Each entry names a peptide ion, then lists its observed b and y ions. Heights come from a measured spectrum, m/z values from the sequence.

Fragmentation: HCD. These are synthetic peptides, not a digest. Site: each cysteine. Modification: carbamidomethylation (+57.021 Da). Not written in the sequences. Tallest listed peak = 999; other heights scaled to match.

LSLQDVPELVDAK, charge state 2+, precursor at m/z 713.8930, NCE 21
147.113 20 y(1)
201.123 70 b(2)
218.150 60 y(2)
314.207 50 b(3)
333.177 130 y(3)
386.216 20 y(7)(2+)
432.245 40 y(4)
442.266 130 b(4)
545.329 40 y(5)
557.293 280 b(5)
613.835 340 y(11)(2+)
656.361 250 b(6)
657.351 120 y(12)(2+)
674.372 10 y(6)
753.414 10 b(7)
771.425 999 y(7)
870.493 170 y(8)
985.520 400 y(9)
995.541 20 b(9)
1094.609 40 b(10)
1113.579 180 y(10)
1209.636 20 b(11)
1226.663 30 y(11)
1313.695 20 y(12)

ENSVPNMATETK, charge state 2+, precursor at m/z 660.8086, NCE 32
147.113 20 y(1)
244.093 110 b(2)
248.160 40 y(2)
331.125 160 b(3)
377.203 20 y(3)
430.193 10 b(4)
446.216 130 y(8)(2+)
478.251 70 y(4)
549.288 70 y(5)
680.328 60 y(6)
794.371 50 y(7)
891.424 999 y(8)
990.492 40 y(9)
1077.525 60 y(10)

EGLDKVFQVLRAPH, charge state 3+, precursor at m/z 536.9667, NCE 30
156.077 889 y(1)
187.071 360 b(2)
253.130 350 y(2)
297.180 120 y(5)(2+)
300.155 80 b(3)
324.167 140 y(3)
346.714 130 y(6)(2+)
410.743 200 y(7)(2+)
415.182 80 b(4)
480.268 340 y(4)
484.277 849 y(8)(2+)
533.811 789 y(9)(2+)
543.277 40 b(5)
593.352 999 y(5)
597.859 679 y(10)(2+)
642.346 130 b(6)
643.367 190 b(11)(2+)
655.372 829 y(11)(2+)
678.885 300 b(12)(2+)
692.420 739 y(6)
711.914 210 y(12)(2+)
727.412 310 b(13)(2+)
740.425 350 y(13)(2+)
789.414 110 b(7)
820.479 300 y(7)
917.473 60 b(8)
967.547 240 y(8)
1066.616 60 y(9)

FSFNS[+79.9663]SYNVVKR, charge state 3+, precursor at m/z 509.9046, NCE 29
175.119 470 y(1)
235.108 759 b(2)
303.214 300 y(2)
308.200 180 y(5)(2+)
389.732 70 y(6)(2+)
402.282 639 y(3)
433.248 270 y(7)(2+)
501.351 250 y(4)
573.769 160 y(9)(2+)
615.394 619 y(5)
647.303 709 y(10)(2+)
690.819 999 y(11)(2+)
778.457 230 y(6)
865.489 260 y(7)
1032.487 70 y(8)

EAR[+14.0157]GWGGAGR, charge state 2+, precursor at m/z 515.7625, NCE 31
175.119 170 y(1)
232.140 20 y(2)
360.199 30 y(4)
371.204 120 b(3)
400.196 90 b(8)(2+)
415.723 20 y(8)(2+)
417.220 230 y(5)
451.241 999 y(9)(2+)
603.300 110 y(6)
660.321 480 y(7)
671.326 20 b(6)
728.347 70 b(7)
799.385 160 b(8)
856.406 150 b(9)

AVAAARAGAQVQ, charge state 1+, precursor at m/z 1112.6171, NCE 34
147.076 190 y(1)
171.113 240 b(2)
242.150 639 b(3)
246.145 230 y(2)
313.187 849 b(4)
374.203 100 y(3)
384.224 549 b(5)
540.325 999 b(6)
573.299 180 y(6)
611.362 200 b(7)
668.384 130 b(8)
729.400 180 y(7)
739.421 290 b(9)
800.437 140 y(8)
867.480 639 b(10)
871.474 160 y(9)
942.512 130 y(10)
966.548 839 b(11)

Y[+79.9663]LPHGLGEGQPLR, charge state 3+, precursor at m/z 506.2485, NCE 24
175.119 90 y(1)
193.132 160 y(3)(2+)
257.161 10 y(4)(2+)
285.672 30 y(5)(2+)
288.203 20 y(2)
357.121 90 b(2)
385.256 999 y(3)
409.683 20 b(7)(2+)
474.205 110 b(8)(2+)
502.716 80 b(9)(2+)
513.314 70 y(4)
532.286 30 y(10)(2+)
566.745 90 b(10)(2+)
570.336 260 y(5)
580.812 400 y(11)(2+)
637.354 10 y(12)(2+)
648.254 30 b(5)
699.378 30 y(6)
756.400 70 y(7)
761.338 170 b(6)
818.360 140 b(7)
926.505 20 y(9)
947.402 230 b(8)
1004.424 100 b(9)
1132.482 60 b(10)